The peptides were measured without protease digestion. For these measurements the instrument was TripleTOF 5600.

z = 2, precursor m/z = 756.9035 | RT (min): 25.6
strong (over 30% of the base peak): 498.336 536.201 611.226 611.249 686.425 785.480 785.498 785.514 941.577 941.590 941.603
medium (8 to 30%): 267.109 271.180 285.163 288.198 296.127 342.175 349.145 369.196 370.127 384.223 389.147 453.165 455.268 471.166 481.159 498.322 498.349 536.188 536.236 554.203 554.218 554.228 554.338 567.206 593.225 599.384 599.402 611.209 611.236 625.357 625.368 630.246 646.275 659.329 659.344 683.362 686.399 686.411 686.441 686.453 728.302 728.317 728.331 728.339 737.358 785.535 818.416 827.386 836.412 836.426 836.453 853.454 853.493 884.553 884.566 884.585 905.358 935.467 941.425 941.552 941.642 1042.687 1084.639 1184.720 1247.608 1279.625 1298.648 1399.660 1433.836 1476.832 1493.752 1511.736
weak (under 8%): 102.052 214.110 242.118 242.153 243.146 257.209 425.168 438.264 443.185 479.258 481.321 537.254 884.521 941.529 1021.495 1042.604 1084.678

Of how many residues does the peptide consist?
14 residues long.

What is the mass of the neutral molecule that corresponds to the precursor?
(m/z − 1.00728) × 2 = 1511.792 Da.

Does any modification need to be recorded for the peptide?
Yes (cyclisation to pyroglutamate on the N-terminus).

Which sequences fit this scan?
(-17.03)-QEETTGVVSTPLIR
How sure: 99%

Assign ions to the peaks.
immonium E = 102.052 | y2-NH3 = 271.180 | y2 = 288.198 | b3 = 370.127 | b4-H2O = 453.165 | b4 = 471.166 | y4-NH3 = 481.321 | y4 = 498.336 | b5-H2O = 554.203 | y5 = 599.384 | b6-H2O = 611.226 | y6 = 686.425 | b7 = 728.317 | y7 = 785.480 | b8 = 827.386 | y8 = 884.553 | y9 = 941.577 | y10 = 1042.604

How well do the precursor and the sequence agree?
Theoretical m/z 756.8988; mass error +6.1 ppm.